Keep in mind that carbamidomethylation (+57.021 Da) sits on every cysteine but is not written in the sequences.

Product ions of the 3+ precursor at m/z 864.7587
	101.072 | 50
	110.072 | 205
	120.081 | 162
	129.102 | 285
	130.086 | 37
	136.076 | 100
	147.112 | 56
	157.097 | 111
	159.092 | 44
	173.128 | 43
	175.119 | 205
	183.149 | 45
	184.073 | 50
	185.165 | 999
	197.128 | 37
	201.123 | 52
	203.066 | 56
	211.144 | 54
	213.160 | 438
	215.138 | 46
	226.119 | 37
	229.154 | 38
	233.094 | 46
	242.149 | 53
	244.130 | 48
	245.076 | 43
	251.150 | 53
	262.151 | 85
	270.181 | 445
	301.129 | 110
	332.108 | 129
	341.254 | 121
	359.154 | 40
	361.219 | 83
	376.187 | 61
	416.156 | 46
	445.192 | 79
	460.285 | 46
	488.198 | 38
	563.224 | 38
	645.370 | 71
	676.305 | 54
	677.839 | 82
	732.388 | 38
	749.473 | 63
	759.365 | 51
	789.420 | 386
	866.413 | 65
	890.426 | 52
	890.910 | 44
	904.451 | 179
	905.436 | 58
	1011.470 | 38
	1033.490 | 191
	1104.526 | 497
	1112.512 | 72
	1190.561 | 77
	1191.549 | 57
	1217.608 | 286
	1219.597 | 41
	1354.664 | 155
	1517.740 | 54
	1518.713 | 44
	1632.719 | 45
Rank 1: IVGVSDELFDYHLAEDGSGQVVSR 99%
Modifications: none
Elemental formula: C113H174N30O40
Calculated mass: 2591.2504 Da
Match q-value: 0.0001
From protein: 5'-3' exoribonuclease 1 (NCU06678, Q7S7J5)
Protein positions: 799-822
Protein's organism: Neurospora crassa
Observed mass: 2591.254 Da
Order taken from the database: I1-V2, S5-D6, E7-L8, F9-D10, G19-Q20
Fragment assignments: 175.119 is y1, 262.151 is y2, 361.219 is y3, 460.285 is y4, 645.370 is y6, 732.388 is y7, 789.420 is y8, 904.451 is y9, 1033.490 is y10, 1104.526 is y11, 1217.608 is y12, 1354.664 is y13, 677.839 is y13^2, 1517.740 is y14, 759.365 is y14^2, 890.426 is y16^2, 1011.470 is y18^2, 1112.512 is y20^2, 1190.561 is y22^2, 213.160 is b2, 270.181 is b3, 185.165 is a2, 129.102 is internal VG-28, 157.097 is internal VG, 203.066 is internal SD, 226.119 is internal GVS-18, 244.130 is internal GVS, 245.076 is internal DE, 251.150 is internal HL, 301.129 is internal YH, 332.108 is internal SDE, 359.154 is internal GVSD, 376.187 is internal LFD, 416.156 is internal DYH, 445.192 is internal SDEL, 563.224 is internal FDYH, 101.072 is immonium Q, 110.072 is immonium H, 120.081 is immonium F, 136.076 is immonium Y

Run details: Sample from Neurospora crassa. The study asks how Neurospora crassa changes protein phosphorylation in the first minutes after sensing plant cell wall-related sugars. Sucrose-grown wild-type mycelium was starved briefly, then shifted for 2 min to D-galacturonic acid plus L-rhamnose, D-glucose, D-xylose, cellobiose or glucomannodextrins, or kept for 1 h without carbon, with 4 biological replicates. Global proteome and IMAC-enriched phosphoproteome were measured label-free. Sample conditions: strain: FGSC 2489; genotype: wild type; medium: Vogel's salts, pre-grown on 2% sucrose; treatment: glucomannodextrins; dose: 2 mM; time: 2 minute. The digesting enzyme was trypsin. Measurements were performed with Q Exactive as the instrument.